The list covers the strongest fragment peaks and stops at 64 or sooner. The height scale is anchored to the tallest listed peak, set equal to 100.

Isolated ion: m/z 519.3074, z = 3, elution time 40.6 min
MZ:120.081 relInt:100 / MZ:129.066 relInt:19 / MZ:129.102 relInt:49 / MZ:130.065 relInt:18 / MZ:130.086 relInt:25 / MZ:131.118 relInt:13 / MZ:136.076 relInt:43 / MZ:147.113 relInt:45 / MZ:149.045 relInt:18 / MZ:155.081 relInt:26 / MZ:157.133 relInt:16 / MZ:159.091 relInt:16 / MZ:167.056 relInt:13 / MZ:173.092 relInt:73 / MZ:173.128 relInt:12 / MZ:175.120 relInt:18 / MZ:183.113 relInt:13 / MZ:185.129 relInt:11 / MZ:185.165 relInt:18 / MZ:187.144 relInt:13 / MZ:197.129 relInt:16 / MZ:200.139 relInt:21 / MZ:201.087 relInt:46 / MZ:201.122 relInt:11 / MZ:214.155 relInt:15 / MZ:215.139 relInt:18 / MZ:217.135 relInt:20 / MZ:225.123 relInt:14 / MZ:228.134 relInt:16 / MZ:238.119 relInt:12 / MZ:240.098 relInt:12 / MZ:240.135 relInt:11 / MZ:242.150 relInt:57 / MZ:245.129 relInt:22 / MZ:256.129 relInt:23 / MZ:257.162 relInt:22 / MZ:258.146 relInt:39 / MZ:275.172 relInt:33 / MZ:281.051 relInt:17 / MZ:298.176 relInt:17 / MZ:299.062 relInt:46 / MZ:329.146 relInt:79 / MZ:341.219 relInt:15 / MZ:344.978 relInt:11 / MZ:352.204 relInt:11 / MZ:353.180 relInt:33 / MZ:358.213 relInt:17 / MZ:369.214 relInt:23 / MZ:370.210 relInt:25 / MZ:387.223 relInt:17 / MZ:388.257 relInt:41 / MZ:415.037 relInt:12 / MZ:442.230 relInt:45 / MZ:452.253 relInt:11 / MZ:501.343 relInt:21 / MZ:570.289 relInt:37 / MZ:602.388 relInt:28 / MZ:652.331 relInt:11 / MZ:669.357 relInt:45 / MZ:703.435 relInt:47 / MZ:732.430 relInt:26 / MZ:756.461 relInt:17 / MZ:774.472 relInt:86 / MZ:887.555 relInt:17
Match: AEQLQVIATTLLQK
Assignment confidence: confident
PTMs: none; Formula: C69H122N18O22; Intensity explained: 61%; Cleavages seen: 12 of 13; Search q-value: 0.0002; Observed mass: 1554.900 Da; Order taken from the database: A1-E2
Fragment assignments:
- 147.113: y(1)
- 275.172: y(2)
- 388.257: y(3)
- 501.343: y(4)
- 602.388: y(5)
- 703.435: y(6)
- 774.472: y(7)
- 887.555: y(8)
- 201.087: b(2)
- 329.146: b(3)
- 442.230: b(4)
- 570.289: b(5)
- 669.357: b(6)
- 129.102: y(1)-H2O
- 130.086: y(1)-NH3
- 257.162: y(2)-H2O
- 258.146: y(2)-NH3
- 756.461: y(7)-H2O
- 652.331: b(6)-NH3
- 173.092: a(2)
- 157.133: internal-IA-CO
- 185.129: internal-IA
- 187.144: internal-TL-CO
- 197.129: internal-TL-H2O
- 200.139: internal-QV-CO
- 214.155: internal-QL-CO
- 215.139: internal-TL
- 228.134: internal-QV
- 242.150: internal-QL
- 341.219: internal-LQV
- 370.210: internal-QLQ
- 387.223: internal-IATT

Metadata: Organism: Gallus gallus. The digestion used trypsin. Fragment spectra were generated by HCD and measured on Q Exactive HF.